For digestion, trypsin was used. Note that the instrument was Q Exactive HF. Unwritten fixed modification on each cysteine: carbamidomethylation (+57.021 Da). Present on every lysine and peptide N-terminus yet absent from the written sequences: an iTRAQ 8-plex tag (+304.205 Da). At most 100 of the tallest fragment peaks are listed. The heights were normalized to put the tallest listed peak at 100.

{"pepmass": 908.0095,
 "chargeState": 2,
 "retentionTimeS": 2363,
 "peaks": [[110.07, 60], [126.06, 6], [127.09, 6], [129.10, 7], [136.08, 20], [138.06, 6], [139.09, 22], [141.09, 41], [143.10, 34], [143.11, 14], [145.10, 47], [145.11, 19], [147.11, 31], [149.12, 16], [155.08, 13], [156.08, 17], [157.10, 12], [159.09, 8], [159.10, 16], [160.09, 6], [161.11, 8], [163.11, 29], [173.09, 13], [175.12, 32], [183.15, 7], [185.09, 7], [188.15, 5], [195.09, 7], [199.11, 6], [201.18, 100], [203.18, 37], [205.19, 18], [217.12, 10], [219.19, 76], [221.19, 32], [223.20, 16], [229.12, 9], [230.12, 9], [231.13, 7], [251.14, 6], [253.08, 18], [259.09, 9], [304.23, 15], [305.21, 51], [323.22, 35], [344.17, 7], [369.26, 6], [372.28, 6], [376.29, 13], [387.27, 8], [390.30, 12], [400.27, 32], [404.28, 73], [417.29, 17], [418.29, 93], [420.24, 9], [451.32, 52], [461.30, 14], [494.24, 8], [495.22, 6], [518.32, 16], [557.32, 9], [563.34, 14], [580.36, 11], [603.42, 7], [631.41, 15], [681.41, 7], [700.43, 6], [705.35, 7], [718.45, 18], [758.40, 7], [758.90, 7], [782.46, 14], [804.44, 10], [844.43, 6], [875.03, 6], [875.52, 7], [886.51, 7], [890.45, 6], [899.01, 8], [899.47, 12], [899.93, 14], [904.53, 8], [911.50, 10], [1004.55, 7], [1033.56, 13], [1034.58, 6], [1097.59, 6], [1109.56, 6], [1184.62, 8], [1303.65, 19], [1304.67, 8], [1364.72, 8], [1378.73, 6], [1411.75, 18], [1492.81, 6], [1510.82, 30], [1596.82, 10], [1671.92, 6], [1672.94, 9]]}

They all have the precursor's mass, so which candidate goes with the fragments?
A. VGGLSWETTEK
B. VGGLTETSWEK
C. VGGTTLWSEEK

The answer is A. The matched b and y ions number 16 for A, 9 for B and 7 for C.

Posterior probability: 0.99
Peak assignments: [(451.32, "y1+"), (580.36, "y2+"), (681.41, "y3+"), (782.46, "y4+"), (911.50, "y5+"), (1097.59, "y6+"), (1184.62, "y7+"), (1411.75, "y10+"), (404.28, "b1+"), (461.30, "b2+"), (518.32, "b3+"), (631.41, "b4+"), (718.45, "b5+"), (904.53, "b6+"), (1033.56, "b7+"), (1364.72, "b10+"), (563.34, "y2-NH3+"), (700.43, "b5-H2O+"), (886.51, "b6-H2O+"), (376.29, "a1+"), (603.42, "a4+"), (899.01, "parent-H2O++"), (159.09, "W immonium")]